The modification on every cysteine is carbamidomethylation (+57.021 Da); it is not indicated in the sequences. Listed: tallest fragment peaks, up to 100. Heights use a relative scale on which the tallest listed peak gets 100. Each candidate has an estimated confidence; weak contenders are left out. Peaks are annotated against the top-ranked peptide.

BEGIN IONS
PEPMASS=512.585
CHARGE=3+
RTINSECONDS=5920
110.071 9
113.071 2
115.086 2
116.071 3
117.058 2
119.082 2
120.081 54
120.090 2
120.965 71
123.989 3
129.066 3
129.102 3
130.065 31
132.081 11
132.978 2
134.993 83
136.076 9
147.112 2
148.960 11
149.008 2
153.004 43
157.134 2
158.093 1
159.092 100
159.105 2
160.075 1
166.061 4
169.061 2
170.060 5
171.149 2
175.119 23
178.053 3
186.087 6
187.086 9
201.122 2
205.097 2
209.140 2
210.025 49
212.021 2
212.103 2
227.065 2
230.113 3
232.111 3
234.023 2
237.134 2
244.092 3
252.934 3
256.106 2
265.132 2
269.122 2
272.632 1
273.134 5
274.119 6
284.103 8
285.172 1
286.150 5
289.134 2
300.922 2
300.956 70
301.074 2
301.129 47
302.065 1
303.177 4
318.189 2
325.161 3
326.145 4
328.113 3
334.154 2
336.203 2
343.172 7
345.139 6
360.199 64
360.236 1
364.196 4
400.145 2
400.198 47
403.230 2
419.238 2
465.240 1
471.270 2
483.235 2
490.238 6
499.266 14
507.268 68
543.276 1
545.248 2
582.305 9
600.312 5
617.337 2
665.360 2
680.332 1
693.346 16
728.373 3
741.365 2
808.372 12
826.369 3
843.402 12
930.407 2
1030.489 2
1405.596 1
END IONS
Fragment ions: {"159.092": "immonium W", "507.268": "y4", "360.199": "y3", "120.081": "immonium F", "301.129": "b2", "400.198": "b3", "175.119": "y1", "693.346": "y5", "499.266": "b4", "808.372": "y6", "843.402": "b7", "582.305": "b5-H2O", "136.076": "immonium Y", "110.071": "immonium H", "343.172": "y3-NH3", "490.238": "y4-NH3", "186.087": "GQ internal", "345.139": "TQD internal", "273.134": "a2", "600.312": "b5", "286.150": "y2-NH3", "303.177": "y2", "244.092": "QD internal", "728.373": "b6", "230.113": "TQ internal", "826.369": "b7-NH3", "237.134": "HV internal", "471.270": "a4", "336.203": "HVV internal", "201.122": "VT internal", "212.103": "TQ-H2O internal", "205.097": "FG internal", "334.154": "WF internal", "209.140": "HV-CO internal", "158.093": "y1-NH3"}
Sequences that fit:
- YHVVTQDWFGQR	0.99
Modifications: none; Elemental formula: C71H98N20O19; Intensity explained: 52%; Bonds covered: 10 of 11; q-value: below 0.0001; Source protein: Pseudouridylate synthase RPUSD4, mitochondrial (LtaPh_0102800, A0A640K7I0); Protein positions: 57-68; Stretches of unproven order: Y1-H2

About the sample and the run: Species in the dataset: Leishmania tarentolae and Trypanosoma cruzi cruzi. Enzyme: trypsin. Setup: Q Exactive, HCD.